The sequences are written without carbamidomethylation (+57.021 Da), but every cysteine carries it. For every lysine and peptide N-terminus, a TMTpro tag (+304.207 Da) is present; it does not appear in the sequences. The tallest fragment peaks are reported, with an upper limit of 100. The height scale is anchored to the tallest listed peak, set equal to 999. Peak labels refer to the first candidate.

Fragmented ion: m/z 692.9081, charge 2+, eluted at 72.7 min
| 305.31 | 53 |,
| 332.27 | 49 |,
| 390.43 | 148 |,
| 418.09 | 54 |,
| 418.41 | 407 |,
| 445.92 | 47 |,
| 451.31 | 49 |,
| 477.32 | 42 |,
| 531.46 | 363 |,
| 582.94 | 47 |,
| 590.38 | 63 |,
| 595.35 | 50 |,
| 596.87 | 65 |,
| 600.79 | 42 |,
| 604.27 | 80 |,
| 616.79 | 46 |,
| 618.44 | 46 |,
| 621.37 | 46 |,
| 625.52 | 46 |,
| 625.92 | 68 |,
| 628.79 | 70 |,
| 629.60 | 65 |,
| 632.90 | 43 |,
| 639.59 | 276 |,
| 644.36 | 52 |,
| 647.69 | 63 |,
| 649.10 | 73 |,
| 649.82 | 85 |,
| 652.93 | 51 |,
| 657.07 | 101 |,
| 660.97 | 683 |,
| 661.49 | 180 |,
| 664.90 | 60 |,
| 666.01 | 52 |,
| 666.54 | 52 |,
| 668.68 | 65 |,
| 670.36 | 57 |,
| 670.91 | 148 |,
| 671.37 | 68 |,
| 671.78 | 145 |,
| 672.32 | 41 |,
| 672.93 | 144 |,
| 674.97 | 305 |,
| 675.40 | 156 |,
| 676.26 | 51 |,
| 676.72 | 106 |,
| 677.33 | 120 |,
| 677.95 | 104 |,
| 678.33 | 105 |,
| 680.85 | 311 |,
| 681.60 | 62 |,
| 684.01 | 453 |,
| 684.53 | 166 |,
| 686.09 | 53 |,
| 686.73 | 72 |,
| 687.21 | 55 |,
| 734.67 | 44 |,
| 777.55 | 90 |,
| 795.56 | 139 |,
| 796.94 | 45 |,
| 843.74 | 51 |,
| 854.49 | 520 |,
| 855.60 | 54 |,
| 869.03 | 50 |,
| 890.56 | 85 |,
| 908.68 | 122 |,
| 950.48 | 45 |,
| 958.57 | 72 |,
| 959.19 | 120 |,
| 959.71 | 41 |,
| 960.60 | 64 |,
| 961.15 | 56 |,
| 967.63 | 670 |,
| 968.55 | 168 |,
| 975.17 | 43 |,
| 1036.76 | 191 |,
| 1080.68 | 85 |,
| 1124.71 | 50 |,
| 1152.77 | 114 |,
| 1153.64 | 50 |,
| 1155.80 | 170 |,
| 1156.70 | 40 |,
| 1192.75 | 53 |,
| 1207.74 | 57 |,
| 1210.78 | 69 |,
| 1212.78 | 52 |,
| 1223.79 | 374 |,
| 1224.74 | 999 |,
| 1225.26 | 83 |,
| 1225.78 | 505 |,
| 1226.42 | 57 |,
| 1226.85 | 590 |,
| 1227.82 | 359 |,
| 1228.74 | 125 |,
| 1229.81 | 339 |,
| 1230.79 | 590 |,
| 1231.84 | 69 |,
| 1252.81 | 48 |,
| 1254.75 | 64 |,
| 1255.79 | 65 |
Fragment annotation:
y4: 477.32
y5 +L: 590.38
y7 +YT: 854.49
y8 +I: 967.63
b1 +L: 418.41
b2 +I: 531.46
b4 +YT: 795.56
b5 +L: 908.68
b6 +Q: 1036.76
b8 +SS: 1210.78
y3-NH3: 332.27
b4-H2O: 777.55
b5-H2O: 890.56
b8-H2O: 1192.75
a1: 390.43
a3: 666.54
p-H2O++: 684.01
y7 M+1: 855.60
y8 M+1: 968.55
First choice: LIYTLQSSR
Estimated confidence: almost certain
Formula: C56[13C]7H106N14[15N]2O18 | Calculated monoisotopic mass: 1383.8047 Da | Mass error: -2.2 ppm | Intensity explained: 26% | Bonds covered: 6 of 8 | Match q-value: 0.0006 | Protein's organism: Homo sapiens | Neutral mass: 1383.802 Da | Order taken from the database: Y3-T4

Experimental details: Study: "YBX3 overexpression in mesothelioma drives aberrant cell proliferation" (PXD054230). Species: Homo sapiens. Sample details: material: cultured cells; extract: OOPS interface (RNA-bound proteins); mixed conditions: mesothelioma patient-derived cell lines 7T, 8T, 13T and healthy primary control cells. Proteolytic enzyme: trypsin. Fragment spectra were generated by CID and measured on Orbitrap Fusion Lumos. MS2 resolution: low (0.5 m/z tolerance).